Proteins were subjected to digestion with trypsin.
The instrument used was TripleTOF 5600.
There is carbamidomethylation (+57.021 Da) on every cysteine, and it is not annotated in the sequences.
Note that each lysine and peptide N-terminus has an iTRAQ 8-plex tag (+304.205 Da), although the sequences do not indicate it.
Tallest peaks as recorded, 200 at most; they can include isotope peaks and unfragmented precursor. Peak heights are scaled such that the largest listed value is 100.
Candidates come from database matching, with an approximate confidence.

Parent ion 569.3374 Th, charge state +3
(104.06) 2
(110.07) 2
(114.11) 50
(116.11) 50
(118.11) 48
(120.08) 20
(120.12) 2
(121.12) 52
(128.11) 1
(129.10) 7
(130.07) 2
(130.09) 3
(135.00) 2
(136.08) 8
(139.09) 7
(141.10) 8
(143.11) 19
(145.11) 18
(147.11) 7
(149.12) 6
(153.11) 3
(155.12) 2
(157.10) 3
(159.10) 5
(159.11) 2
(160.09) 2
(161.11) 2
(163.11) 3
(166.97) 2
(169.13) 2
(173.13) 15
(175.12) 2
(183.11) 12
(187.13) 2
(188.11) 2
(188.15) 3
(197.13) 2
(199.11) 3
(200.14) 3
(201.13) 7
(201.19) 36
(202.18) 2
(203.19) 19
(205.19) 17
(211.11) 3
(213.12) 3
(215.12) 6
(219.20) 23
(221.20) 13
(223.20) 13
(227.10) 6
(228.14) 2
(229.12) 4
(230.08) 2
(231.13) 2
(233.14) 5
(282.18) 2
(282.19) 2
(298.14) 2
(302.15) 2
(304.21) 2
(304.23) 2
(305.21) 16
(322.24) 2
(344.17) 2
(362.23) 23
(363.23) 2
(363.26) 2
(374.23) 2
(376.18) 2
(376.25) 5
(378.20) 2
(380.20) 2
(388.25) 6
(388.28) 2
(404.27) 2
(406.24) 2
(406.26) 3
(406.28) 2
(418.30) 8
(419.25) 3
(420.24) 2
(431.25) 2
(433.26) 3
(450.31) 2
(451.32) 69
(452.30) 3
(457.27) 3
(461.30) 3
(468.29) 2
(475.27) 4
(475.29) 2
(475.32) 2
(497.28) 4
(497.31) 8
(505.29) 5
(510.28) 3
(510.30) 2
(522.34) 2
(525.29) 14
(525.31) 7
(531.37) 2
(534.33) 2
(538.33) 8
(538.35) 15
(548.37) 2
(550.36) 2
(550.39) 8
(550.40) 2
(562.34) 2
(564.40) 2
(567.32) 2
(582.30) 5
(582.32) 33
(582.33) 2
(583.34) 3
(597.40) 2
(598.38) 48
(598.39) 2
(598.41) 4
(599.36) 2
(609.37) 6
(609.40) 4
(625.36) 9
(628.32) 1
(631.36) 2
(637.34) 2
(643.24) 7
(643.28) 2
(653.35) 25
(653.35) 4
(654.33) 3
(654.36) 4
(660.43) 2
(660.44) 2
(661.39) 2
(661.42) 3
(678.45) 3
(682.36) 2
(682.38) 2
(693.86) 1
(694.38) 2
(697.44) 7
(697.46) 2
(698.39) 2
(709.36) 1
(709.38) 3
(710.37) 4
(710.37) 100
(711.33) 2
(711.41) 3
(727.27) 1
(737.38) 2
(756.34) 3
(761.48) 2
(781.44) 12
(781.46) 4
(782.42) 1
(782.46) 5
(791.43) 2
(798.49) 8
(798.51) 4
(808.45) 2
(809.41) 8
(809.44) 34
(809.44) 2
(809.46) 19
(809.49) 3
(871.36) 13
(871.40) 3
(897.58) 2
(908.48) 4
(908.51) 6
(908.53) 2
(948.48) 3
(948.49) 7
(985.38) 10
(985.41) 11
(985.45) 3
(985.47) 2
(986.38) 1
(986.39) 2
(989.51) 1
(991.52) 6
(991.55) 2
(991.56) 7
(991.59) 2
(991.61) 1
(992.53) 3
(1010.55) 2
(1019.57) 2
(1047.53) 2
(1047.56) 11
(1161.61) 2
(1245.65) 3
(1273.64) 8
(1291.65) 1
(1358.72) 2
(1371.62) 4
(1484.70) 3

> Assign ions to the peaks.
m/z 114.11: reporter
m/z 116.11: reporter
m/z 118.11: reporter
m/z 120.12: reporter
m/z 136.08: immonium Y
m/z 228.14: AGV internal
m/z 305.21: intact tag
m/z 362.23: b1
m/z 363.23: b1 13C
m/z 451.32: y1
m/z 497.31: a2
m/z 525.31: b2
m/z 582.32: b3
m/z 598.38: y2
m/z 625.36: a4
m/z 653.35: b4
m/z 682.38: a5
m/z 697.44: y3
m/z 710.37: b5
m/z 781.46: y4-17
m/z 791.43: b6-18
m/z 798.51: y4
m/z 809.44: b6
m/z 897.58: y5
m/z 908.51: b7
m/z 991.56: b8-18

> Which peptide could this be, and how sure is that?
GYGAGVVTVFK (99%)

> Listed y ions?
y1, y2, y3, y4 and y5.